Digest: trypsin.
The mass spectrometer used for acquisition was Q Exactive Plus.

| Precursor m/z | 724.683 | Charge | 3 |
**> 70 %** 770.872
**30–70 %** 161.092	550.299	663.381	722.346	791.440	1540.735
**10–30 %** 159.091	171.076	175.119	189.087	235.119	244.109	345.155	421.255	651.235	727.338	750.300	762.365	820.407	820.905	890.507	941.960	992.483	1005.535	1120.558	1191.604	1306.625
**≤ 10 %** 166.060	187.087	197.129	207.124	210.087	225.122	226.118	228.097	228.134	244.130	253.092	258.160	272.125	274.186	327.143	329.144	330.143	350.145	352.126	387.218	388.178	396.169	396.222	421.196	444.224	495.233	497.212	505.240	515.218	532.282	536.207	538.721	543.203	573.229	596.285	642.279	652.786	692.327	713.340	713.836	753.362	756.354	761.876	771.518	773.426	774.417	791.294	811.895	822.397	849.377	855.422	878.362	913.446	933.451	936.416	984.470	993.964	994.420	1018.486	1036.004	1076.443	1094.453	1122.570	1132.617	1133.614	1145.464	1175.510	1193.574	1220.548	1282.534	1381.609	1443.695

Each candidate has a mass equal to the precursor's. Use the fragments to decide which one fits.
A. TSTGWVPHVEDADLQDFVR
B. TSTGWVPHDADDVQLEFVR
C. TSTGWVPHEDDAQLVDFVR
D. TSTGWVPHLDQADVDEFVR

Candidate B: TSTGWVPHDADDVQLEFVR. b and y ions with a match: 14 for A, 24 for B, 14 for C and 15 for D.

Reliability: 99%
Fragment annotation:
| m/z | ion |
|---|---|
| 175.119 | y1 |
| 274.186 | y2 |
| 421.255 | y3 |
| 550.299 | y4 |
| 663.381 | y5 |
| 791.440 | y6 |
| 396.222 | y6^2+ |
| 890.507 | y7 |
| 1005.535 | y8 |
| 1120.558 | y9 |
| 1191.604 | y10 |
| 1306.625 | y11 |
| 1443.695 | y12 |
| 722.346 | y12^2+ |
| 1540.735 | y13 |
| 770.872 | y13^2+ |
| 820.407 | y14^2+ |
| 913.446 | y15^2+ |
| 941.960 | y16^2+ |
| 992.483 | y17^2+ |
| 1036.004 | y18^2+ |
| 189.087 | b2 |
| 1282.534 | b12 |
| 1381.609 | b13 |
| 532.282 | y4-H2O |
| 773.426 | y6-H2O |
| 774.417 | y6-NH3 |
| 387.218 | y6-H2O^2+ |
| 713.340 | y12-H2O^2+ |
| 713.836 | y12-NH3^2+ |
| 762.365 | y13-NH3^2+ |
| 811.895 | y14-NH3^2+ |
| 933.451 | y16-NH3^2+ |
| 171.076 | b2-H2O |
| 272.125 | b3-H2O |
| 329.144 | b4-H2O |
| 515.218 | b5-H2O |
| 161.092 | a2 |
| 197.129 | VP internal |
| 207.124 | PH-CO internal |
| 228.134 | VQ internal |
| 235.119 | PH internal |
| 244.109 | GW internal |
| 253.092 | HD internal |
| 327.143 | TGW-H2O internal |
| 345.155 | TGW internal |
| 350.145 | PHD internal |
| 444.224 | TGWV internal |
| 536.207 | PHDAD internal |
| 651.235 | PHDADD internal |
| 159.091 | imm(W) |
| 820.905 | y14^2+ iso1 |